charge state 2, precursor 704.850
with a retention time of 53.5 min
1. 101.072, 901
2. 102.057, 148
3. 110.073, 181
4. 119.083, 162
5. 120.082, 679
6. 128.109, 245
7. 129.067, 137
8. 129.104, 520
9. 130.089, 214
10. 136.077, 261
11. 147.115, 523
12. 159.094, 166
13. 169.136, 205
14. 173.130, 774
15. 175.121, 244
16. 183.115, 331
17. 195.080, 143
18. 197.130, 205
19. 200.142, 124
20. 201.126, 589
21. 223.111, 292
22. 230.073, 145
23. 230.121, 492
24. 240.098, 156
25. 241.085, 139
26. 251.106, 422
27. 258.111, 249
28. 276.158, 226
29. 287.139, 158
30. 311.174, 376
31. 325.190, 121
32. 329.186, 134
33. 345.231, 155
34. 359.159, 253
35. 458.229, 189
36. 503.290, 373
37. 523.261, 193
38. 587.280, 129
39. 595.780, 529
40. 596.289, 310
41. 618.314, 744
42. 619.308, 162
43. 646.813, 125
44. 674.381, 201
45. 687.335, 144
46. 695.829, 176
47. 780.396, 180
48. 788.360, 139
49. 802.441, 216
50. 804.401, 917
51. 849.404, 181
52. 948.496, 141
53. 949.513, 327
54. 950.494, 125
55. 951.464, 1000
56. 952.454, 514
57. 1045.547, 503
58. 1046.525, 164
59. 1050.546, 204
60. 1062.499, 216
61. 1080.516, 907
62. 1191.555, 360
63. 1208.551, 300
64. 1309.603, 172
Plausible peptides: {"VTQEFWDNLEK": 0.99}
Modifications: none
Molecular formula: C64H93N15O21
Matched intensity: 62%
Bonds covered: 9 of 10
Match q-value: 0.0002
Ion assignments: 101.072 Q immonium, 102.057 E immonium, 120.082 F immonium, 129.104 y1-H2O, 130.089 y1-NH3, 147.115 y1, 159.094 W immonium, 173.130 a2, 183.115 b2-H2O, 201.126 b2, 240.098 internal QE-H2O, 258.111 internal QE, 276.158 y2, 311.174 b3-H2O, 329.186 b3, 359.159 internal TQE, 458.229 b4, 503.290 y4, 587.280 b5-H2O, 595.780 y9-H2O++, 618.314 y5, 646.813 y10-NH3++, 695.829 parent-H2O++, 804.401 y6, 951.464 y7, 1062.499 y8-H2O, 1080.516 y8, 1191.555 y9-NH3, 1208.551 y9, 1309.603 y10

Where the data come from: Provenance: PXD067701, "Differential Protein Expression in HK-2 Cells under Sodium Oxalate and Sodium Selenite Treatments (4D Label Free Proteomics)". The analysed material came from Homo sapiens. Sample conditions: strain: HK-2; material: cells. Proteolytic enzyme: trypsin. Measured on Q Exactive (HCD).